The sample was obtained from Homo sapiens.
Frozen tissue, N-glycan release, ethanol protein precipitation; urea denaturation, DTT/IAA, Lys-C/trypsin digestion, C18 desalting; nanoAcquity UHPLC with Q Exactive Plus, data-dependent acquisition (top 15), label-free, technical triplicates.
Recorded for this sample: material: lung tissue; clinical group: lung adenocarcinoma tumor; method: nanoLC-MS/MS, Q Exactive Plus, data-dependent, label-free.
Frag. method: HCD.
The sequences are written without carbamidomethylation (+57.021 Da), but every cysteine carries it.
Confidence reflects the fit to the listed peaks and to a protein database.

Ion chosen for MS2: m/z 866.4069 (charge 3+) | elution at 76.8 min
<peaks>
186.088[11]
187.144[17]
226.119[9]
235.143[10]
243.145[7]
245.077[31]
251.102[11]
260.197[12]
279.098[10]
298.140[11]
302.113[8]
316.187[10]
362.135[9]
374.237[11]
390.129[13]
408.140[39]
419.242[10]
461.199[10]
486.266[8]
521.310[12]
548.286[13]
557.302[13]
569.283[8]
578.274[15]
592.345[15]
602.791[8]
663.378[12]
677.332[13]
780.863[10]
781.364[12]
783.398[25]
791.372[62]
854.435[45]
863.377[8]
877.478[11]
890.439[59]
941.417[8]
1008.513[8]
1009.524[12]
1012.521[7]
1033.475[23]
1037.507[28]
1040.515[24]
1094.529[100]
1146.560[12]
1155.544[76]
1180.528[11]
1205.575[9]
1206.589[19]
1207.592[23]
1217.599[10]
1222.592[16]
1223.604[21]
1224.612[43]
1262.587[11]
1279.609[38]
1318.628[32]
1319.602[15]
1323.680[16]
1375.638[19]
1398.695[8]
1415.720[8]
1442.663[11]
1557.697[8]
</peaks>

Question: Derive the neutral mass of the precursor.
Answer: That works out to 2596.199 Da: (m/z − 1.00728) × 3.

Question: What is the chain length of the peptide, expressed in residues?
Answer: 22 amino acid residues.

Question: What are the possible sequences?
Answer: TLDRAPEAWDYGQGFVNEEMIR
Match confidence: 99%

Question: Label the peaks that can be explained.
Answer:
- 186.088: int GQ
- 187.144: a2
- 251.102: int DY-CO
- 279.098: int DY
- 298.140: int APE
- 302.113: int WD
- 390.129: int EEM
- 419.242: y3
- 486.266: b4
- 548.286: y4
- 557.302: b5
- 578.274: b10²⁺
- 602.791: y10-H2O²⁺
- 677.332: y5
- 780.863: b14²⁺
- 781.364: b14²⁺ M+1
- 783.398: b7
- 791.372: y6
- 854.435: b8
- 890.439: y7
- 1012.521: a9
- 1037.507: y8
- 1040.515: b9
- 1094.529: y9
- 1155.544: b10
- 1222.592: y10
- 1223.604: y10 M+1
- 1262.587: y11-NH3
- 1279.609: y11
- 1375.638: b12
- 1442.663: y12
- 1557.697: y13

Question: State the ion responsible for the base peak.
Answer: The peak at m/z 1094.529 is assigned to y9, which represents the last 9 residues (GFVNEEMIR), charge 1+.

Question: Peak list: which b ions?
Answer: b4, b5, b7, b8, b9, b10, b12 and b14.

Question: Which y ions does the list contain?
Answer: y3, y4, y5, y6, y7, y8, y9, y10, y11, y12 and y13.

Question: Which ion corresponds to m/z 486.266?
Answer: The peak at m/z 486.266 is b4: the first 4 residues (TLDR), charge 1+.